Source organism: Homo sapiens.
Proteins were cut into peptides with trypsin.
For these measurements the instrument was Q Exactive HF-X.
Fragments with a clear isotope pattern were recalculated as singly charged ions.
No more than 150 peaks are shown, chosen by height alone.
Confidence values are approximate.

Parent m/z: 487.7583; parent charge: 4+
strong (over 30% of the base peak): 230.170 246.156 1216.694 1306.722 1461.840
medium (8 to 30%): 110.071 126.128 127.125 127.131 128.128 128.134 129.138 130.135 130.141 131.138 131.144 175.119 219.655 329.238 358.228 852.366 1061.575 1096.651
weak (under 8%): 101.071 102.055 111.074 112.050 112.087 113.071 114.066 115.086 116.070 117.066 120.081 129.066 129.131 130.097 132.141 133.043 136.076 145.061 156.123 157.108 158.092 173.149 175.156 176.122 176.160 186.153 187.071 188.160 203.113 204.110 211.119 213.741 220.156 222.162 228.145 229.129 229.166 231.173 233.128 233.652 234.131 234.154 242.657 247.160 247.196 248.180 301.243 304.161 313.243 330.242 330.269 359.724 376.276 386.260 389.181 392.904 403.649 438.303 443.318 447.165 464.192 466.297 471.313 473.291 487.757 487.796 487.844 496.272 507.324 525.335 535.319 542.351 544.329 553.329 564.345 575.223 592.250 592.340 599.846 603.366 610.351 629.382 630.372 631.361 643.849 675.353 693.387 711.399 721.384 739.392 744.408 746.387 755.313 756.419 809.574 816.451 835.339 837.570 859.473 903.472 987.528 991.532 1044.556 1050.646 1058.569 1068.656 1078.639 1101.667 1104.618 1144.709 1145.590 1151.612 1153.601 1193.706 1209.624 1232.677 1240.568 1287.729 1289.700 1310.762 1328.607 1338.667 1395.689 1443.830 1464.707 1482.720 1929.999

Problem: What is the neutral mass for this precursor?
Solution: 1947.004 Da, where the mass equals 4 times (m/z − 1.00728).

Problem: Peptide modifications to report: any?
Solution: Yes, a TMT 6/10/11-plex tag on the N-terminus, a TMT 6/10/11-plex tag on K6 and carbamidomethylation on C10.

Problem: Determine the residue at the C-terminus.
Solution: Arginine (R).

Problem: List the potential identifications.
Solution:
* (tmt)-VHSGEK(tmt)PYQC(cam)ER (confidence 0.99)

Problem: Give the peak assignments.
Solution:
ion	m/z
imm Q	101.071
imm E	102.055
imm H	110.071
imm H 13C	111.074
imm R-NH3	112.087
tag reporter	126.128
tag reporter	127.125
tag reporter	127.131
tag reporter	128.128
tag reporter	128.134
tag reporter	129.131
tag reporter	129.138
tag reporter	130.135
tag reporter	130.141
tag reporter	131.138
tag reporter	131.144
tag reporter 13C	132.141
imm C(cam)	133.043
imm Y	136.076
y1-H2O+	157.108
y1-NH3+	158.092
y1+	175.119
y1+ 13C	176.122
whole tag	230.170
whole tag 13C	231.173
b2++	233.652
b2++ 13C	234.154
a1+	301.243
y2+	304.161
b1+	329.238
b1+ 13C	330.242
PYQ internal	389.181
a2+	438.303
y3-NH3+	447.165
y3+	464.192
b2+	466.297
precursor++++	487.757
a3+	525.335
b3-H2O+	535.319
GEK(tmt) internal	544.329
b3+	553.329
y4-NH3+	575.223
y4+	592.250
b4-H2O+	592.340
b4+	610.351
SGEK(tmt) internal	631.361
a5+	711.399
b5-H2O+	721.384
b5+	739.392
y5+	755.313
y6-NH3+	835.339
y6+	852.366
a6+	1068.656
b6-H2O+	1078.639
b6+	1096.651
b7+	1193.706
y7+	1209.624
y8+	1338.667
y9+	1395.689
y10-H2O+	1464.707
y10+	1482.720

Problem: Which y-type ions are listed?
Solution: y1, y2, y3, y4, y5, y6, y7, y8, y9 and y10.

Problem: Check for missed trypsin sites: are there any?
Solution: There are none.

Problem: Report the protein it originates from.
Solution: Zinc finger protein 740 (ZNF740, Q8NDX6), residues 150 to 161.

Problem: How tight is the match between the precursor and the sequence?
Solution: Theoretical m/z = 487.7582, thus error = +0.1 ppm.